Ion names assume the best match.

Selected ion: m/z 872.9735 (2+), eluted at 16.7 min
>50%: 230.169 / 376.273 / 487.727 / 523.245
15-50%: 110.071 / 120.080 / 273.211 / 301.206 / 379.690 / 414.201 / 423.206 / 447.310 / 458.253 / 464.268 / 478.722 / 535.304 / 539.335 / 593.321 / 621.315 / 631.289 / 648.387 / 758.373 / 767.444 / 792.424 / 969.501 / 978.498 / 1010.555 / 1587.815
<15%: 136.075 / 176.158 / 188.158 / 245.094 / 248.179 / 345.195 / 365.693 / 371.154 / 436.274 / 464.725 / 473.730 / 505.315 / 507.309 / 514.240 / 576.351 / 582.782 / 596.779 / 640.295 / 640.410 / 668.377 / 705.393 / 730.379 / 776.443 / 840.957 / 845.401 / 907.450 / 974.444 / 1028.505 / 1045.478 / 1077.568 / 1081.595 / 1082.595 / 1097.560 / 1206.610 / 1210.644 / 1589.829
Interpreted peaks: {"Y immonium": 136.075, "cleaved tag": 230.169, "a1": 273.211, "b1": 301.206, "y1": 376.273, "a2": 436.274, "b2": 464.268, "a3": 507.309, "b3": 535.304, "y2": 539.335, "b4": 648.387, "y3": 668.377, "y4": 767.444, "b5": 776.443, "y6": 969.501, "b7": 978.498, "b8": 1077.568, "y7": 1097.560, "b9": 1206.610, "y8": 1210.644}
Proposed sequence: [TMT6plex]-AYALQSDVEYK[TMT6plex]
How sure: very strong, 99%
Alternatives: n/a
Formula: C74[13C]8H127N15[15N]2O24 | Error: -7.1 ppm | Explained intensity: 39% | Cleavages seen: 9 of 10 | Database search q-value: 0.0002 | Neutral mass: 1743.932 Da

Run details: They suggest casein labelled with tandem mass tags (TMT) and measured in four runs, possibly as a method or standard test. Digested with trypsin. Tandem mass spectra were obtained by HCD.